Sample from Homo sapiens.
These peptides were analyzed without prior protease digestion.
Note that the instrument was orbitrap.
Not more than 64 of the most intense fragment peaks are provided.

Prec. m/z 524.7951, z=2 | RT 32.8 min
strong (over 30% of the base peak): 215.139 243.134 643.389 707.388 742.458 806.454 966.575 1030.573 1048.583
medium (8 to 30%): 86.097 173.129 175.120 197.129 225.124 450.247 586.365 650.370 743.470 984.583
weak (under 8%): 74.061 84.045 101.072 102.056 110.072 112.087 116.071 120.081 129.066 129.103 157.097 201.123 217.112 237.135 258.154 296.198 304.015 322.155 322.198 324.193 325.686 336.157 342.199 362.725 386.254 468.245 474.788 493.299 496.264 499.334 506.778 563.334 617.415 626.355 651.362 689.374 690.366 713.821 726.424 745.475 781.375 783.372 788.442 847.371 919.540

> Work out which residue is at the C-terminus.
Arginine, R.

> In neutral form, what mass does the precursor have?
1047.576 Da, which is the difference m/z − 1.00728 multiplied by 2.

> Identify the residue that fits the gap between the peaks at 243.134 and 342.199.
That is a gap of 99.065, so it matches valine (V) (residue mass 99.068).

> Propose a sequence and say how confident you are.
1) EIVGSIKM[+15.9949]R (confidence 0.99)

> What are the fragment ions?
m/z 84.045: immonium E-H2O
m/z 86.097: immonium L/I
m/z 102.056: a1
m/z 112.087: immonium R-NH3
m/z 129.103: int(VG-CO)
m/z 157.097: int(VG)
m/z 173.129: int(SI-CO)
m/z 175.120: y1
m/z 201.123: int(SI)
m/z 215.139: a2
m/z 225.124: b2-H2O
m/z 243.134: b2
m/z 258.154: y2-CH4SO
m/z 322.155: y2
m/z 324.193: b3-H2O
m/z 325.686: y5²⁺
m/z 342.199: b3
m/z 386.254: y3-CH4SO
m/z 450.247: y3
m/z 468.245: b5-H2O
m/z 499.334: y4-CH4SO
m/z 563.334: y4
m/z 586.365: y5-CH4SO
m/z 643.389: y6-CH4SO
m/z 650.370: y5
m/z 689.374: y6-H2O
m/z 690.366: y6-NH3
m/z 707.388: y6
m/z 742.458: y7-CH4SO
m/z 788.442: y7-H2O
m/z 806.454: y7
m/z 919.540: y8
m/z 1048.583: precursor

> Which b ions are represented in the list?
b2 and b3.

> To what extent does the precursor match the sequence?
Error +0.9 ppm vs. calculated m/z 524.7946.